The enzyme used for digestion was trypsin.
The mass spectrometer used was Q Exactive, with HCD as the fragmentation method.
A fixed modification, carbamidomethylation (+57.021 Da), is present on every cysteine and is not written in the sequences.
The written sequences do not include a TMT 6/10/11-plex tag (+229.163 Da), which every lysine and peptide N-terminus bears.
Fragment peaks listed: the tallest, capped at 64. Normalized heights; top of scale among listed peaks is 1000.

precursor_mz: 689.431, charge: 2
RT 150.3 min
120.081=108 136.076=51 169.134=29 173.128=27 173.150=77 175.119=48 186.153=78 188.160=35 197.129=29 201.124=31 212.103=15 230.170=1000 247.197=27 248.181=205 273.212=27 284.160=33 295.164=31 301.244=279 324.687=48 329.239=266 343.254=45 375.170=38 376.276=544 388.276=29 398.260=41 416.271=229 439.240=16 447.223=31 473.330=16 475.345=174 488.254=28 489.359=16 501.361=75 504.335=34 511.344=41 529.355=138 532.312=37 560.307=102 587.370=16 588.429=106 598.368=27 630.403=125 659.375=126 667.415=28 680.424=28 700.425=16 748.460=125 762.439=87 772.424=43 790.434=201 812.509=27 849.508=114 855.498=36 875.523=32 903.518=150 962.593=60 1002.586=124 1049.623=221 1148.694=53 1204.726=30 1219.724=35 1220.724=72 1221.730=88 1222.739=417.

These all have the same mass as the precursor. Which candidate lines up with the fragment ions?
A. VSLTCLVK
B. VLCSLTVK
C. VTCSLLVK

Best fit: A
b and y ion matches: 14 for A, 6 for B and 8 for C.

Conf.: secure
Peak assignments:
whole tag 230.170
y1 376.276
a1 301.244
b1 329.239
b2 416.271
y7 1049.623
b5 790.434
y2 475.345
b6 903.518
b3 529.355
b4 630.403
y4 748.460
b7 1002.586
y5 849.508
y3 588.429
a5 762.439
a3 501.361
y6 962.593
b5-H2O 772.424
b3-H2O 511.344
b2-H2O 398.260
LTC internal 375.170
a6 875.523
SL internal 201.124
a2 388.276
LTCL internal 488.254
parent-H2O++ 680.424
SL-CO internal 173.128